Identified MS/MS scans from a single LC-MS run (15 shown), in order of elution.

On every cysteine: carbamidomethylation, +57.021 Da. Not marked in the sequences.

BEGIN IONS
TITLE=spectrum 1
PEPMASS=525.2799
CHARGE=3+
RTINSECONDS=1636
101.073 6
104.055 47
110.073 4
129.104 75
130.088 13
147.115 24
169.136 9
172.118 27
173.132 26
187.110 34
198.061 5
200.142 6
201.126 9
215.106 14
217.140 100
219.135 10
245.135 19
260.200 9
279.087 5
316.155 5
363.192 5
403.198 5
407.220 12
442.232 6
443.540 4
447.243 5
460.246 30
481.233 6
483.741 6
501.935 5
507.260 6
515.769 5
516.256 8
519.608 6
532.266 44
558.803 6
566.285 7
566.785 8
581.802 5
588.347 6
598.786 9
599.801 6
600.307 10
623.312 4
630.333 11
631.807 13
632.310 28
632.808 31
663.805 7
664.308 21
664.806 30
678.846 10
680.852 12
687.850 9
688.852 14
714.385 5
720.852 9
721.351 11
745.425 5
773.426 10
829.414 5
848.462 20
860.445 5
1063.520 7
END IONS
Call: AKEEKQDLNEELK - highly likely
PTMs: none
Elemental formula: C66H112N18O26
Species: Carnobacterium maltaromaticum
Ion assignments: 147.115: y1, 260.200: y2, 745.425: y6, 860.445: y7, 558.803: y9^2+, 687.850: y11^2+, 200.142: b2, 714.385: b6, 829.414: b7, 129.104: y1-H2O, 130.088: y1-NH3, 678.846: y11-H2O^2+, 519.608: precursor-NH3^3+, 101.073: immonium Q

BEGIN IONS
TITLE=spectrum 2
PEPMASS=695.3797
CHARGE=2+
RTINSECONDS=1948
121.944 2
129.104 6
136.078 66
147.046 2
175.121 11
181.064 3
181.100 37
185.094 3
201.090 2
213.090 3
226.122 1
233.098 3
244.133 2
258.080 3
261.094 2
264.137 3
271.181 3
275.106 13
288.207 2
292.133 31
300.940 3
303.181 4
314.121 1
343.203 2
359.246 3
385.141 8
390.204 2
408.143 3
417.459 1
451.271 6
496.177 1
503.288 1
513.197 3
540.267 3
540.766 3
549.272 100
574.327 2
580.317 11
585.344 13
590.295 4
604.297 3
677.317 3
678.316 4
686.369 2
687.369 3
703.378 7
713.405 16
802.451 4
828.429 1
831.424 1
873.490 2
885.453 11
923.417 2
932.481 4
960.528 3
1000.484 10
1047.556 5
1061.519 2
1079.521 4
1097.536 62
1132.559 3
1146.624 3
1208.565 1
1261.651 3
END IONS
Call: KDVSSAVIATDAGR - highly likely
PTMs: none
Elemental formula: C57H100N18O22
Species: Carnobacterium maltaromaticum
Ion assignments: 175.121: y1, 303.181: y3, 590.295: y6, 703.378: y7, 802.451: y8, 873.490: y9, 960.528: y10, 1047.556: y11, 1146.624: y12, 1261.651: y13, 244.133: b2, 343.203: b3, 687.369: b7, 226.122: b2-H2O, 686.369: precursor-H2O^2+

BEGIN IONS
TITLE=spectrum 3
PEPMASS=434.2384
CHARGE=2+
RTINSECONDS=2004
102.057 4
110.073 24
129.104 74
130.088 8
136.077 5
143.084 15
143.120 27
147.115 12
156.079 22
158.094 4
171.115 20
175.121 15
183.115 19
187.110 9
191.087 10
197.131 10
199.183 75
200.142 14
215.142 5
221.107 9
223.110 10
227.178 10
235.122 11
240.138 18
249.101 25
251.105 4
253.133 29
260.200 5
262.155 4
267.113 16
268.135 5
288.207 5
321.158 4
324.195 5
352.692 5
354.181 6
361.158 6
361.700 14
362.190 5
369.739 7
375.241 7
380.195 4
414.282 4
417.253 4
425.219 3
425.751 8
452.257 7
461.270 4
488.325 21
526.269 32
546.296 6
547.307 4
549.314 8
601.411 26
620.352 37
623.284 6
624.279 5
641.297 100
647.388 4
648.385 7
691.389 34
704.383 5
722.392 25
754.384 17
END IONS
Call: LIDTSYR - almost certain
PTMs: none
Elemental formula: C38H62N10O13
Species: Carnobacterium maltaromaticum
Ion assignments: 175.121: y1, 425.219: y3, 526.269: y4, 641.297: y5, 754.384: y6, 227.178: b2, 158.094: y1-NH3, 321.158: y2-NH3, 623.284: y5-H2O, 324.195: b3-H2O, 199.183: a2, 136.077: immonium Y
Likely co-fragmented peptide: EHILLSR/2 at m/z 434.26, with 262.155: y2, 267.113: b2, 375.241: y3, 380.195: b3, 488.325: y4, 601.411: y5

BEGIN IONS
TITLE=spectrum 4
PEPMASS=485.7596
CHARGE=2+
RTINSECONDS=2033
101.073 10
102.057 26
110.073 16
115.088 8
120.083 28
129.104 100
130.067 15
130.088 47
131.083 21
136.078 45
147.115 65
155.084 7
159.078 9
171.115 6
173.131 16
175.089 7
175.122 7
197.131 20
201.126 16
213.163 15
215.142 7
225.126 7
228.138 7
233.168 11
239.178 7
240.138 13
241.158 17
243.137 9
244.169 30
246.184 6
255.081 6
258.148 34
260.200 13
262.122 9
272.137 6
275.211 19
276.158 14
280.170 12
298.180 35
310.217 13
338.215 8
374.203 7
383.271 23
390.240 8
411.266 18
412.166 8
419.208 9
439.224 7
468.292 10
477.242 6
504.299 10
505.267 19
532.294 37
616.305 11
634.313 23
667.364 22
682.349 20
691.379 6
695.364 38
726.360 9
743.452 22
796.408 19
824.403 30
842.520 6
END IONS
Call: RDFLYEK - almost certain
PTMs: none
Elemental formula: C45H67N11O13
Ion assignments: 147.115: y1, 276.158: y2, 439.224: y3, 272.137: b2, 419.208: b3, 532.294: b4, 695.364: b5, 824.403: b6, 129.104: y1-H2O, 130.088: y1-NH3, 258.148: y2-H2O, 682.349: y5-NH3, 504.299: a4, 667.364: a5, 796.408: a6, 477.242: precursor-NH3^2+, 102.057: immonium E, 120.083: immonium F, 136.078: immonium Y

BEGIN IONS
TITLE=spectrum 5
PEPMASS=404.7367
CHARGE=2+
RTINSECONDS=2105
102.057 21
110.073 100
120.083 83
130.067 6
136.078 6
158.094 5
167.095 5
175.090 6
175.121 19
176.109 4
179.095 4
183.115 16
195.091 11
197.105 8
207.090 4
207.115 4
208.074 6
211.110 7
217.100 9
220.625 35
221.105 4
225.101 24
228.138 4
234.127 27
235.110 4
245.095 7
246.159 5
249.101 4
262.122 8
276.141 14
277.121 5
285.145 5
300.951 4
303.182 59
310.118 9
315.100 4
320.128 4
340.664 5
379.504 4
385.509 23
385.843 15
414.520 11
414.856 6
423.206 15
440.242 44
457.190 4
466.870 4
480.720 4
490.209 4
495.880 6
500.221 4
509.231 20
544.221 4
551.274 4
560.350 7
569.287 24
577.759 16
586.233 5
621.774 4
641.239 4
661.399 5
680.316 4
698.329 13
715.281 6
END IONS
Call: FTLQTAK - highly likely
PTMs: none
Elemental formula: C37H61N9O11
Ion assignments: 560.350: y5, 661.399: y6, 120.083: immonium F

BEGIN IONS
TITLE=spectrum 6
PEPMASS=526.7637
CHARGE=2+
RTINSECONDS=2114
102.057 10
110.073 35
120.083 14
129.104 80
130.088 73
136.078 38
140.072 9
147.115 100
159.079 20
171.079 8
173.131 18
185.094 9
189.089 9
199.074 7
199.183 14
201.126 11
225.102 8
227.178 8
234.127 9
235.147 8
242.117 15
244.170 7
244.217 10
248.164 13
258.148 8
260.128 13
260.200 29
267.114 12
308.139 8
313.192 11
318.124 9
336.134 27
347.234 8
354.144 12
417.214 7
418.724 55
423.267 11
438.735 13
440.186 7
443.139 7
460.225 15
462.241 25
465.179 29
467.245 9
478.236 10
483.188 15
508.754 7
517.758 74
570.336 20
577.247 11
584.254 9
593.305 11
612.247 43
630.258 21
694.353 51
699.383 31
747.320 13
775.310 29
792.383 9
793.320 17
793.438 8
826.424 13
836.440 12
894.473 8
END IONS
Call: ESHEFYLK - almost certain
PTMs: none
Elemental formula: C49H69N11O15
Species: Carnobacterium maltaromaticum
Ion assignments: 147.115: y1, 260.200: y2, 423.267: y3, 570.336: y4, 699.383: y5, 836.440: y6, 418.724: y6^2+, 462.241: y7^2+, 354.144: b3, 483.188: b4, 630.258: b5, 793.320: b6, 129.104: y1-H2O, 130.088: y1-NH3, 199.074: b2-H2O, 336.134: b3-H2O, 465.179: b4-H2O, 612.247: b5-H2O, 775.310: b6-H2O, 102.057: a1, 189.089: a2, 517.758: precursor-H2O^2+, 225.102: internal SH, 267.114: internal HE, 440.186: internal EFY, 577.247: internal HEFY, 110.073: immonium H, 120.083: immonium F, 136.078: immonium Y
Likely co-fragmented peptide: TGTVTMDVTK/2 at m/z 526.78, with 159.079: b2, 248.164: y2, 260.128: b3, 347.234: y3, 593.305: y5, 694.353: y6, 894.473: y8

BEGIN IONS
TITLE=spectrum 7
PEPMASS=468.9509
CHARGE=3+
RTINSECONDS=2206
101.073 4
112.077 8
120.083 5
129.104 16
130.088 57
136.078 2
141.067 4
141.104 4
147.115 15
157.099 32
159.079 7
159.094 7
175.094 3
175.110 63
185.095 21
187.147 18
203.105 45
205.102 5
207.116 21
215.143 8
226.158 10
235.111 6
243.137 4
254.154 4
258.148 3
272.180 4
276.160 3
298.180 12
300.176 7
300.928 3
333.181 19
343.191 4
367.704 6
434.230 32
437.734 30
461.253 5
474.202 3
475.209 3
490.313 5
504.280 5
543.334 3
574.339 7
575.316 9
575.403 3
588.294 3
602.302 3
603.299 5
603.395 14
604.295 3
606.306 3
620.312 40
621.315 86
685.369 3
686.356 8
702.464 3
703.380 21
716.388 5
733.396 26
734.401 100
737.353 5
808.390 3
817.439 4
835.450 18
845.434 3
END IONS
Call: KVVYLVQATNAAK - highly likely
PTMs: none
Elemental formula: C64H109N17O18
Ion assignments: 147.115: y1, 504.280: y5, 575.316: y6, 703.380: y7, 490.313: b4, 603.395: b5, 702.464: b6, 129.104: y1-H2O, 130.088: y1-NH3, 685.369: y7-H2O, 686.356: y7-NH3, 343.191: y7-H2O^2+, 101.073: immonium Q, 136.078: immonium Y
Likely co-fragmented peptide: TTIWTGEK/2 at m/z 468.25, with 203.105: b2, 276.160: y2, 333.181: y3, 434.230: y4, 620.312: y5, 733.396: y6

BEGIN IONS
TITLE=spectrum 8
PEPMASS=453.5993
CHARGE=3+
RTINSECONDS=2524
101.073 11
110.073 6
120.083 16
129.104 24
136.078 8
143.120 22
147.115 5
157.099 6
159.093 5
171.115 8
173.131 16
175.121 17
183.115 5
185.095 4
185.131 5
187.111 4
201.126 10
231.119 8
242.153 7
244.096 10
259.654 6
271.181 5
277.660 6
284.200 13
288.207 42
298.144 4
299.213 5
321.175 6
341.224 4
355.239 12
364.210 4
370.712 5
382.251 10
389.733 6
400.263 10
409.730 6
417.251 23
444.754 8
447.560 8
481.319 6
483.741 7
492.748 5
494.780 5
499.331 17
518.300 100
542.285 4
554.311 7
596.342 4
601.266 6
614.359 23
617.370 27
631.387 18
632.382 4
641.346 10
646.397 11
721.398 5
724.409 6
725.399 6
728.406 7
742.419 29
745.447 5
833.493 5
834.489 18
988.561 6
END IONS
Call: GLTVDQVTELRK - highly likely
PTMs: none
Elemental formula: C58H103N17O20
Species: Carnobacterium maltaromaticum
Ion assignments: 147.115: y1, 646.397: y5, 988.561: y8, 494.780: y8^2+, 171.115: b2, 129.104: y1-H2O, 143.120: a2, 101.073: immonium Q

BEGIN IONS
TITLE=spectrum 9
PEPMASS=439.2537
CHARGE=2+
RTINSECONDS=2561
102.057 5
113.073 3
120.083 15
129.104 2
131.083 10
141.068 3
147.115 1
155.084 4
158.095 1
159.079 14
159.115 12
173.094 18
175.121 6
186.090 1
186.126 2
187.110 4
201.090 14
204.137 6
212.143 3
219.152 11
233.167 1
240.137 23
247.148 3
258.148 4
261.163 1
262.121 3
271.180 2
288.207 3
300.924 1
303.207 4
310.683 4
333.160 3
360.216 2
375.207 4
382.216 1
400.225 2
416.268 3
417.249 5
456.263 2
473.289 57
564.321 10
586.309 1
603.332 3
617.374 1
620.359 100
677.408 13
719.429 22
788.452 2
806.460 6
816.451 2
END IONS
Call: ASVFGQLR - almost certain
PTMs: none
Elemental formula: C39H64N12O11
Species: Carnobacterium maltaromaticum
Ion assignments: 175.121: y1, 288.207: y2, 416.268: y3, 473.289: y4, 620.359: y5, 310.683: y5^2+, 719.429: y6, 360.216: y6^2+, 806.460: y7, 159.079: b2, 258.148: b3, 158.095: y1-NH3, 271.180: y2-NH3, 456.263: y4-NH3, 603.332: y5-NH3, 788.452: y7-H2O, 141.068: b2-H2O, 240.137: b3-H2O, 131.083: a2, 159.115: internal SV-CO, 186.090: internal GQ, 187.110: internal SV, 219.152: internal VF-CO, 247.148: internal VF, 333.160: internal FGQ, 120.083: immonium F
Likely co-fragmented peptide: AELFNVGK/2 at m/z 439.25, with 147.115: y1, 201.090: b2, 204.137: y2, 303.207: y3, 417.249: y4, 564.321: y5, 677.408: y6

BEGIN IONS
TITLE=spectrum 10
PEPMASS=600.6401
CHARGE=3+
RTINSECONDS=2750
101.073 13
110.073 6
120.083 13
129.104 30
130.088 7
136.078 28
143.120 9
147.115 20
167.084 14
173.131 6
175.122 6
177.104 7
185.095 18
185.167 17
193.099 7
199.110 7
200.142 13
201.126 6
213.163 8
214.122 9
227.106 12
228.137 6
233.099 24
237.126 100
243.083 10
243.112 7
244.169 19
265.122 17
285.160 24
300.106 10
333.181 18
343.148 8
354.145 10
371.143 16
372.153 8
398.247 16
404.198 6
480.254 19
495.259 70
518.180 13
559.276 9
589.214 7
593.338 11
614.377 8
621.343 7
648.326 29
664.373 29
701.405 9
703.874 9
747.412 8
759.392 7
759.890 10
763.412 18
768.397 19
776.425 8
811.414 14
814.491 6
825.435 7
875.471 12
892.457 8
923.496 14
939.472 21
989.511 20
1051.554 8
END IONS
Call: TYENQLQFKPFCPK - almost certain
PTMs: only the fixed ones
Elemental formula: C83H122N20O23S
Species: Carnobacterium maltaromaticum
Ion assignments: 147.115: y1, 244.169: y2, 404.198: y3, 648.326: y5, 776.425: y6, 923.496: y7, 1051.554: y8, 703.874: y11^2+, 768.397: y12^2+, 265.122: b2, 129.104: y1-H2O, 130.088: y1-NH3, 759.392: y6-NH3, 759.890: y12-NH3^2+, 237.126: a2, 101.073: immonium Q, 120.083: immonium F, 136.078: immonium Y
Likely co-fragmented peptide: EMGAM[+15.9949]ALFGEK/2 at m/z 600.28, with 333.181: y3, 480.254: y4, 593.338: y5, 664.373: y6, 811.414: y7, 939.472: y9

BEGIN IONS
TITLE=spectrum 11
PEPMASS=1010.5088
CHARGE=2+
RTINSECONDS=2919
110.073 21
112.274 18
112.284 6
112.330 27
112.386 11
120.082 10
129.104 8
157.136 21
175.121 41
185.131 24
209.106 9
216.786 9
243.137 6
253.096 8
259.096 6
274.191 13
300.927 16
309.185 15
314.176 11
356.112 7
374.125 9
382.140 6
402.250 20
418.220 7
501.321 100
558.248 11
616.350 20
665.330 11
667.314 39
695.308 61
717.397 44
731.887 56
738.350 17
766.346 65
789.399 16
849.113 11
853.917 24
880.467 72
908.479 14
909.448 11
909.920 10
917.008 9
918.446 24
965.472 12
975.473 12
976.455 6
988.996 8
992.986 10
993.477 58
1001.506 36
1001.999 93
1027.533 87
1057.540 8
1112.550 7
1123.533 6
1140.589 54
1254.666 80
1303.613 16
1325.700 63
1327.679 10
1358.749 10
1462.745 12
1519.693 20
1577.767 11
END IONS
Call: ALEEDHANLFYTDVQVR - almost certain
PTMs: none
Elemental formula: C89H134N24O30
Species: Carnobacterium maltaromaticum
Ion assignments: 175.121: y1, 274.191: y2, 402.250: y3, 501.321: y4, 616.350: y5, 717.397: y6, 880.467: y7, 1027.533: y8, 1254.666: y10, 1325.700: y11, 731.887: y12^2+, 789.399: y13^2+, 853.917: y14^2+, 918.446: y15^2+, 185.131: b2, 314.176: b3, 558.248: b5, 695.308: b6, 766.346: b7, 993.477: b9, 1303.613: b11, 1519.693: b13, 975.473: b9-H2O, 976.455: b9-NH3, 157.136: a2, 667.314: a6, 738.350: a7, 1001.506: precursor-H2O^2+, 1001.999: precursor-NH3^2+, 209.106: internal HA, 243.137: internal LE, 253.096: internal DH, 259.096: internal EE, 356.112: internal EED-H2O, 374.125: internal EED, 382.140: internal EDH, 110.073: immonium H, 120.082: immonium F

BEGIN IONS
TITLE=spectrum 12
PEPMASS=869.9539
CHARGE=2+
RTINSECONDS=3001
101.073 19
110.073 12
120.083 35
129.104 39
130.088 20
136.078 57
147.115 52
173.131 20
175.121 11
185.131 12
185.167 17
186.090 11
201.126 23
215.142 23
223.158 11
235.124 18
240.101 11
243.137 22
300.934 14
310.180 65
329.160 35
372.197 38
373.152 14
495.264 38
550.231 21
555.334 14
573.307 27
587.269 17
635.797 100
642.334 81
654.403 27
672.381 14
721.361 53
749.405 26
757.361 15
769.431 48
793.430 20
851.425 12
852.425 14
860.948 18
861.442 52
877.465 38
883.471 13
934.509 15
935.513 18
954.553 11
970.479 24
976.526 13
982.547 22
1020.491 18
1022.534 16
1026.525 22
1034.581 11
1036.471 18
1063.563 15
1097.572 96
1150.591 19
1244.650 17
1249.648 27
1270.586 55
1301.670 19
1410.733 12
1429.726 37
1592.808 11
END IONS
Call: RGDLLVDNVDFGQYK - almost certain
PTMs: none
Elemental formula: C77H119N21O25
Species: Carnobacterium maltaromaticum
Ion assignments: 147.115: y1, 310.180: y2, 495.264: y4, 642.334: y5, 757.361: y6, 970.479: y8, 329.160: b3, 555.334: b5, 654.403: b6, 769.431: b7, 883.471: b8, 982.547: b9, 1097.572: b10, 1244.650: b11, 1301.670: b12, 1429.726: b13, 129.104: y1-H2O, 130.088: y1-NH3, 954.553: a9, 860.948: precursor-H2O^2+, 861.442: precursor-NH3^2+, 186.090: internal GQ, 101.073: immonium Q, 120.083: immonium F, 136.078: immonium Y

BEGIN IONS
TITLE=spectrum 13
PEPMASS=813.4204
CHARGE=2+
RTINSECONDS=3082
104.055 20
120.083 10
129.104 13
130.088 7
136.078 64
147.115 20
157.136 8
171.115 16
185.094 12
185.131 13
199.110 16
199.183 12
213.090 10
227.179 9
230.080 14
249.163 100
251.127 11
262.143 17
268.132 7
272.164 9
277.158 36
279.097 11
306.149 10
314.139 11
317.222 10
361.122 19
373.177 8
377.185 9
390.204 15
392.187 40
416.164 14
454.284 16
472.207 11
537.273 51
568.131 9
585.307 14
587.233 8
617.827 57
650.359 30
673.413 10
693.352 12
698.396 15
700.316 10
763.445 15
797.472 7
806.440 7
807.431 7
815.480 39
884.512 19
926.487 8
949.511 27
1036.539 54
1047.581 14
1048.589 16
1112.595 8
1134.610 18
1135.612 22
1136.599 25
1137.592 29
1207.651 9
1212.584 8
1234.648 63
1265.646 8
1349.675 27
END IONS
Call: LYDPTSGEIIFQDK - almost certain
PTMs: none
Elemental formula: C74H112N16O25
Species: Carnobacterium maltaromaticum
Ion assignments: 147.115: y1, 262.143: y2, 390.204: y3, 537.273: y4, 650.359: y5, 763.445: y6, 949.511: y8, 1036.539: y9, 1137.592: y10, 1234.648: y11, 617.827: y11^2+, 1349.675: y12, 277.158: b2, 392.187: b3, 129.104: y1-H2O, 130.088: y1-NH3, 373.177: y3-NH3, 249.163: a2, 171.115: internal PT-CO, 185.094: internal DP-CO, 199.110: internal PT, 199.183: internal II-CO, 213.090: internal DP, 227.179: internal II, 314.139: internal DPT, 472.207: internal PTSGE, 120.083: immonium F, 136.078: immonium Y

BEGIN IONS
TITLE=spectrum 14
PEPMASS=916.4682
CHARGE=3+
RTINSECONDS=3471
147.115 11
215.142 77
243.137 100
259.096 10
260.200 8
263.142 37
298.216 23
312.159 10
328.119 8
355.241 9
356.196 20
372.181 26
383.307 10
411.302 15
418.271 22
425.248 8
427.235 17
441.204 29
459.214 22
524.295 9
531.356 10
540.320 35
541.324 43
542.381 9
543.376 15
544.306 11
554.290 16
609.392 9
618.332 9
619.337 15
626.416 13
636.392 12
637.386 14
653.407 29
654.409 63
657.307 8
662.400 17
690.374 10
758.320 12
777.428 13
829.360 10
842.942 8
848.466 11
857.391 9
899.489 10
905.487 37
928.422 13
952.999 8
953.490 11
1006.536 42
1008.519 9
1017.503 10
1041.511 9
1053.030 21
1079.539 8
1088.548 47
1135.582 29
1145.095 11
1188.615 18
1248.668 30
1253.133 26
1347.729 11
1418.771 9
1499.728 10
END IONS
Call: LEESIAAEGYHEAVLETGADMLGTIK - almost certain
PTMs: none
Elemental formula: C119H191N29O43S
Species: Carnobacterium maltaromaticum
Ion assignments: 147.115: y1, 260.200: y2, 418.271: y4, 531.356: y5, 662.400: y6, 777.428: y7, 848.466: y8, 905.487: y9, 1006.536: y10, 1135.582: y11, 1248.668: y12, 1347.729: y13, 1418.771: y14, 842.942: y16^2+, 1017.503: y19^2+, 1053.030: y20^2+, 1088.548: y21^2+, 1145.095: y22^2+, 1188.615: y23^2+, 1253.133: y24^2+, 243.137: b2, 372.181: b3, 459.214: b4, 1499.728: b14, 1079.539: y21-H2O^2+, 441.204: b4-H2O, 554.290: b5-H2O, 215.142: a2, 259.096: internal EE

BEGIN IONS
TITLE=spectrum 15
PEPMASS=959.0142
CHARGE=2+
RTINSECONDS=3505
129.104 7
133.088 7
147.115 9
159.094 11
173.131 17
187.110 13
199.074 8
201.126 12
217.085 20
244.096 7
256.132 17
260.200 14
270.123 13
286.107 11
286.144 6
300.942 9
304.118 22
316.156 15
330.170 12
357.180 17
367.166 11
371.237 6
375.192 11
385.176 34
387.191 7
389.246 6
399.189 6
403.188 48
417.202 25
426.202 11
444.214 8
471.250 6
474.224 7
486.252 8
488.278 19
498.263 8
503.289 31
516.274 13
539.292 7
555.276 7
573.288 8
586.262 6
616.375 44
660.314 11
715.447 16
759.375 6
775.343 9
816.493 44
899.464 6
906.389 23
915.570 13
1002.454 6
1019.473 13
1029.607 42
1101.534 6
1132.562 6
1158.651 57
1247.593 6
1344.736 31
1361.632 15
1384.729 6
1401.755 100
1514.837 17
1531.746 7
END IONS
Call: VSSEIGWENVTVLNELK - almost certain
PTMs: none
Elemental formula: C85H137N21O29
Species: Carnobacterium maltaromaticum
Ion assignments: 147.115: y1, 260.200: y2, 389.246: y3, 503.289: y4, 616.375: y5, 715.447: y6, 816.493: y7, 915.570: y8, 1029.607: y9, 1158.651: y10, 1344.736: y11, 1401.755: y12, 1514.837: y13, 187.110: b2, 403.188: b4, 516.274: b5, 759.375: b7, 1101.534: b10, 129.104: y1-H2O, 371.237: y3-H2O, 1384.729: y12-NH3, 256.132: b3-H2O, 385.176: b4-H2O, 498.263: b5-H2O, 375.192: a4, 488.278: a5, 199.074: internal SE-H2O, 217.085: internal SE, 244.096: internal EN, 286.107: internal SSE-H2O, 304.118: internal SSE, 330.170: internal SEI, 357.180: internal LNE, 417.202: internal SSEI, 159.094: immonium W
Likely co-fragmented peptide: TVDAGINDLIMDYNLHN/2 at m/z 959.46, with 201.126: b2, 270.123: y2, 316.156: b3, 387.191: b4, 444.214: b5, 660.314: y5, 775.343: y6, 899.464: b9, 906.389: y7, 1019.473: y8, 1132.562: y9, 1247.593: y10, 1361.632: y11, 1531.746: y13

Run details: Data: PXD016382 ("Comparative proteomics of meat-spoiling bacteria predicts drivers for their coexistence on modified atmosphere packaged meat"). Sample conditions: material: bacterial cells; medium: meat simulation medium; time: exponential growth phase. The protease used was trypsin. Fragmentation by HCD; spectra measured on Q Exactive HF-X.